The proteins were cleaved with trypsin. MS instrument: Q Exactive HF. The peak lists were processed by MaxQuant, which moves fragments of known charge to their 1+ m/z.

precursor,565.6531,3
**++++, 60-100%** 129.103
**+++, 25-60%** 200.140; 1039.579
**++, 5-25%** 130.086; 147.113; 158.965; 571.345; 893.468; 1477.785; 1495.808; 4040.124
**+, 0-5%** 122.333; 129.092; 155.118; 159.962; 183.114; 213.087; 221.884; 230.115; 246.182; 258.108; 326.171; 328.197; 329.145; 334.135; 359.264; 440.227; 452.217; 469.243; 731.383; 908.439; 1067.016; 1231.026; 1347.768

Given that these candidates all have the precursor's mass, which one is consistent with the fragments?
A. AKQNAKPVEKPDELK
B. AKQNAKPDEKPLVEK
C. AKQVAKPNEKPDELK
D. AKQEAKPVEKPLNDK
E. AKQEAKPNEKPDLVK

E fits best. How many b and y ions does each candidate match? 4 for A, 4 for B, 4 for C, 5 for D and 8 for E.

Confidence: high
Fragment annotation: 129.103 is y1-18 | 130.086 is y1-17 | 147.113 is y1 | 183.114 is b2-17 | 200.140 is b2 | 213.087 is PD internal | 230.115 is QE-28 internal | 246.182 is y2 | 258.108 is QE internal | 326.171 is PDL internal | 328.197 is b3 | 329.145 is QEA internal | 359.264 is y3 | 469.243 is KPNE internal | 571.345 is y5 | 1039.579 is y9 | 1477.785 is y13-18 | 1495.808 is y13